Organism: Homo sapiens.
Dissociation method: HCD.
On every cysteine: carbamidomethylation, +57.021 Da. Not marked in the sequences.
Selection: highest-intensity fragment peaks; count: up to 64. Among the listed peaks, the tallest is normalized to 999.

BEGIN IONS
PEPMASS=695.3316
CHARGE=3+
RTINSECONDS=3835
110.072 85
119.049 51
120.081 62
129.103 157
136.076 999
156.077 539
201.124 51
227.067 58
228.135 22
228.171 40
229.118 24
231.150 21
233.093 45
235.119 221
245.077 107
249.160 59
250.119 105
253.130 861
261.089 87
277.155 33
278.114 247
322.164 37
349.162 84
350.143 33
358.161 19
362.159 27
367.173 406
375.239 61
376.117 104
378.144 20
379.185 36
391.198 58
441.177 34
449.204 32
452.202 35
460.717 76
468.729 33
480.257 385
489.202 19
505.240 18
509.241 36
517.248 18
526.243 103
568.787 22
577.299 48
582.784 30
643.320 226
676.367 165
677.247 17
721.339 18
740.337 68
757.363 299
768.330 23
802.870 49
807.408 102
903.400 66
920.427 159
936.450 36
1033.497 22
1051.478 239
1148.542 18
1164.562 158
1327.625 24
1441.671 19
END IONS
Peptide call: KVFSDVMEDLYNYINPH
Confidence: 99%
Competing matches: n/a
Modified residues: none | Molecular formula: C95H138N22O29S | Intensity explained: 94% | Protein's organism: Homo sapiens | Neutral mass: 2082.973 Da
Peak annotations:
- y1, 156.077
- y2, 253.130
- y3, 367.173
- y4, 480.257
- y5, 643.320
- y5 2+, 322.164
- y6, 757.363
- y6 2+, 379.185
- y7, 920.427
- y7 2+, 460.717
- y9, 1148.542
- b2, 228.171
- b3, 375.239
- b5, 577.299
- b6, 676.367
- b7, 807.408
- b8, 936.450
- b8 2+, 468.729
- b9, 1051.478
- b9 2+, 526.243
- b10, 1164.562
- b10 2+, 582.784
- b11, 1327.625
- b12, 1441.671
- b12 2+, 721.339
- b13 2+, 802.870
- y2-H2O, 235.119
- y3-H2O, 349.162
- y3-NH3, 350.143
- y6-NH3, 740.337
- y7-NH3, 903.400
- y7-NH3 2+, 452.202
- int. DL-CO, 201.124
- int. ED-H2O, 227.067
- int. IN, 228.135
- int. DL, 229.118
- int. ED, 245.077
- int. LY-CO, 249.160
- int. YN-CO, 250.119
- int. ME, 261.089
- int. LY, 277.155
- int. YN, 278.114
- int. EDL, 358.161
- int. MED, 376.117
- int. LYN, 391.198
- int. YNY, 441.177
- int. VFSD, 449.204
- int. MEDL, 489.202
- int. NYIN, 505.240
- immonium H, 110.072
- immonium F, 120.081
- immonium Y, 136.076